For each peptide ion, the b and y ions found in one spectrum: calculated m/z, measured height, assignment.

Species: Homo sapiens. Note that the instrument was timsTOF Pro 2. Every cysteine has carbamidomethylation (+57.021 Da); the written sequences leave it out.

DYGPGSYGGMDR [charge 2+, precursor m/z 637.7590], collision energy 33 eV
842.35; 999 (y8)
698.29; 948 (y6)
279.10; 758 (b2)
939.40; 660 (y9)
740.29; 641 (b7)
996.42; 548 (y10)
421.19; 488 (y3)
535.23; 414 (y5)
290.15; 381 (y2)
336.12; 358 (b3)
785.32; 311 (y7)
478.21; 167 (y4)
490.19; 112 (b5)

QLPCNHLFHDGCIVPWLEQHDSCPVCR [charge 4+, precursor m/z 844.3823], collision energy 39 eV
893.36; 999 (y7)
335.15; 792 (y2)
700.81; 752 (y11++)
796.86; 691 (b13++)
1114.49; 631 (y18++)
1262.57; 540 (b10)
842.37; 525 (y13++)
846.39; 449 (b14++)
579.74; 439 (y9++)
778.33; 434 (y6)
531.27; 394 (y4)
1183.02; 389 (y19++)
1586.68; 247 (y12)
1030.42; 242 (y8)
1287.52; 192 (y10)

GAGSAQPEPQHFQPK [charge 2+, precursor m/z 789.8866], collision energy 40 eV
273.12; 999 (b4)
519.29; 758 (y4)
881.46; 693 (y7)
472.22; 601 (b6)
656.35; 510 (y5)
1107.56; 424 (y9)
698.31; 215 (b8)
1060.48; 156 (b11)
344.16; 150 (b5)
1335.61; 124 (b13)
784.41; 118 (y6)